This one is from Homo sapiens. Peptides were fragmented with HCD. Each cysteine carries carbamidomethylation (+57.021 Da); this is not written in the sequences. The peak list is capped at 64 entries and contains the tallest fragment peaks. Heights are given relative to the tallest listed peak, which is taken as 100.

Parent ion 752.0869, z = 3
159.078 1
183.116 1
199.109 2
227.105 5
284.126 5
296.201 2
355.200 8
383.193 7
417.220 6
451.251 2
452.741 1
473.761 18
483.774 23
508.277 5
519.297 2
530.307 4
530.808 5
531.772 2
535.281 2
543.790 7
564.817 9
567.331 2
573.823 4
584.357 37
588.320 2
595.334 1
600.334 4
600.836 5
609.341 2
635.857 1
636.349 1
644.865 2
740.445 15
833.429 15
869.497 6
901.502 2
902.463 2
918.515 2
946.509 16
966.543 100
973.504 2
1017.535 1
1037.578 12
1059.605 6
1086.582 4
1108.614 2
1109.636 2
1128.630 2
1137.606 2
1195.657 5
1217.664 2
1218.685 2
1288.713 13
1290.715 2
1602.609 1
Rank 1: GVVHGPSAQLLSAAPEGVPLAQR (confidence 90%)
Chemical formula: C99H164N30O30; Bonds covered: 9 of 22; Taxon: Homo sapiens; Stretches of unproven order: G1-Q9, G17-V18, P19-R23
Peaks accounted for: 584.357 y5, 740.445 y7, 869.497 y8, 966.543 y9, 483.774 y9^2, 1037.578 y10, 519.297 y10^2, 1108.614 y11, 1195.657 y12, 833.429 b9, 417.220 b9^2, 946.509 b10, 473.761 b10^2, 1059.605 b11, 530.307 b11^2, 573.823 b12^2, 1217.664 b13, 609.341 b13^2, 1288.713 b14, 644.865 b14^2, 567.331 y5-NH3, 1290.715 y13-H2O, 1128.630 b12-H2O, 564.817 b12-H2O^2, 600.334 b13-H2O^2, 600.836 b13-NH3^2, 635.857 b14-H2O^2, 636.349 b14-NH3^2, 159.078 int SA, 199.109 int PE-CO, 227.105 int PE, 284.126 int PEG, 383.193 int PEGV, 530.808 b11^2 iso1